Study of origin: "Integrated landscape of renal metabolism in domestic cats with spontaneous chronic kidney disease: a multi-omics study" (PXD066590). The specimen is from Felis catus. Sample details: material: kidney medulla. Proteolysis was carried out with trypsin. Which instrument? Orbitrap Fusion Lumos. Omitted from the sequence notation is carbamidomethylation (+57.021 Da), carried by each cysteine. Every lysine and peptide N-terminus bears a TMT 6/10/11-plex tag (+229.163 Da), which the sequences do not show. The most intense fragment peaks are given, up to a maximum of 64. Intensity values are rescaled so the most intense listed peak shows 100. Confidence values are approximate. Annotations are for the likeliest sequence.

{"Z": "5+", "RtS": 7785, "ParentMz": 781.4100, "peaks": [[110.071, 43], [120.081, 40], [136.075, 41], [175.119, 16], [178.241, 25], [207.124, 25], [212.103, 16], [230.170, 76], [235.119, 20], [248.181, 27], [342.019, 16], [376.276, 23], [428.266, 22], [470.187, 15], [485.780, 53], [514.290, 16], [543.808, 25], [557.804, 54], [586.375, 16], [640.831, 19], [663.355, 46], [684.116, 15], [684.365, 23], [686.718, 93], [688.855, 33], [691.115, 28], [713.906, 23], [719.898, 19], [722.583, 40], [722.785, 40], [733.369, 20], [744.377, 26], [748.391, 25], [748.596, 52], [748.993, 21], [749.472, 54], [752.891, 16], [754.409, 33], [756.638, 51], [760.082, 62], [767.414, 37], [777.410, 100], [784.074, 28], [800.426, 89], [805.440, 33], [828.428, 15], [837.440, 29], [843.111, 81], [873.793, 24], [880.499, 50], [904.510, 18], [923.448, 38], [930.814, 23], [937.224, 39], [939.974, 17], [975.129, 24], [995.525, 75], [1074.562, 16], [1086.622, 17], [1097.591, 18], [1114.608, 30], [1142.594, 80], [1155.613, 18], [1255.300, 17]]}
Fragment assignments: 110.07 is immonium H; 120.08 is immonium F; 207.12 is internal-PH-CO; 212.10 is internal-PN; 230.17 is tag ion; 235.12 is internal-PH; 428.27 is b5++; 470.19 is internal-PEDQ; 485.78 is b6++; 514.29 is b7++; 557.80 is b8++; 586.38 is internal-DIK; 663.36 is b10++; 686.72 is b14+++; 688.86 is y9++; 719.90 is b11++; 744.38 is y10-NH3++; 752.89 is y10++; 767.41 is y4; 777.41 is b12++; 784.07 is y15+++; 800.43 is b17+++; 843.11 is b18+++; 880.50 is y5; 923.45 is y13++; 995.53 is y6; 1114.61 is b8; 1142.59 is y7
What it could be:
  RILNEDGSPNLDFKPEDQPHFDIKDEF (confidence 0.99)
Mods: only the fixed ones; Formula: C167[13C]12H271N40[15N]3O54; Precursor mass error: +1.0 ppm; Explained intensity: 56%; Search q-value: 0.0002; Precursor neutral mass: 3902.014 Da; Residues whose order the peaks leave open: R1-E5, P9-N10, F13-K14, P15-D17, P19-H20, K24-F27